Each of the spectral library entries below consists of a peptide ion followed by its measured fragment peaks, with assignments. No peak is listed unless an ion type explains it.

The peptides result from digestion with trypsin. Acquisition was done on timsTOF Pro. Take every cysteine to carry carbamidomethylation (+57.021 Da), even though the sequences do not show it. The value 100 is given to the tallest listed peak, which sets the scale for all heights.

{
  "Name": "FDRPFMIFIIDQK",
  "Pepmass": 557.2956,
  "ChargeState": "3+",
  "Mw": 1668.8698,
  "peaks": [[257.157,8.3,"y2-H2O"],[258.142,45.1,"y2-NH3"],[275.174,8.1,"y2"],[373.177,8.5,"y3-NH3"],[390.194,34.5,"y3"],[419.199,49.1,"b3"],[486.256,8.6,"y4-NH3"],[489.252,6.0,"internal PFMI"],[503.287,48.6,"y4"],[516.255,15.9,"b4"],[616.360,66.4,"y5"],[617.333,8.8,"y10-H2O^2"],[635.325,64.5,"a5"],[663.322,79.9,"b5"],[763.446,14.9,"y6"],[766.369,86.6,"a6"],[794.362,100.0,"b6"],[879.455,79.6,"a7"],[907.444,35.0,"b7"],[1026.514,6.3,"a8"],[1054.505,13.9,"b8"]]
}
Chance of being right: 0.99

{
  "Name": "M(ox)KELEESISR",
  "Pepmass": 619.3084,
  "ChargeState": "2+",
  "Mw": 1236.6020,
  "peaks": [[212.138,2.3,"b2-CH4SO"],[245.122,1.4,"y2-NH3"],[259.109,1.3,"b2-NH3"],[262.149,1.7,"y2"],[276.136,6.6,"b2"],[324.155,1.8,"b5^2"],[341.180,5.4,"b3-CH4SO"],[346.124,1.3,"internal EES"],[375.233,2.9,"y3"],[387.169,3.4,"b3-H2O"],[405.178,13.5,"b3"],[445.240,1.3,"y4-NH3"],[454.263,1.7,"b4-CH4SO"],[459.209,1.3,"internal LEES"],[462.265,13.3,"y4"],[490.269,1.6,"a4"],[518.262,4.5,"b4"],[583.307,1.6,"b5-CH4SO"],[591.308,29.8,"y5"],[647.307,2.7,"b5"],[702.338,4.9,"y6-H2O"],[712.353,1.1,"b6-CH4SO"],[720.351,53.8,"y6"],[776.346,1.6,"b6"],[815.425,3.5,"y7-H2O"],[816.404,1.1,"y7-NH3"],[833.435,87.8,"y7"],[863.378,1.3,"b7"],[944.465,16.1,"y8-H2O"],[962.477,100.0,"y8"],[1073.551,5.6,"y9-NH3"],[1090.572,27.6,"y9"],[1237.608,75.8,"prec"]]
}
Chance of being right: 0.99

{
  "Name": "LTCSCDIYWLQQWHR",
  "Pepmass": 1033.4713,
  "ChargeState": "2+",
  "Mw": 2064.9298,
  "peaks": [[312.177,1.7,"y2"],[498.260,2.5,"y3"],[626.310,2.0,"y4"],[737.257,2.9,"b6"],[754.378,5.1,"y5"],[850.337,1.4,"b7"],[867.455,4.3,"y6"],[1053.532,2.7,"y7"],[1054.533,3.2,"y7 isotope"],[1216.608,3.2,"y8"],[2065.929,100.0,"prec"]]
}
Chance of being right: 0.99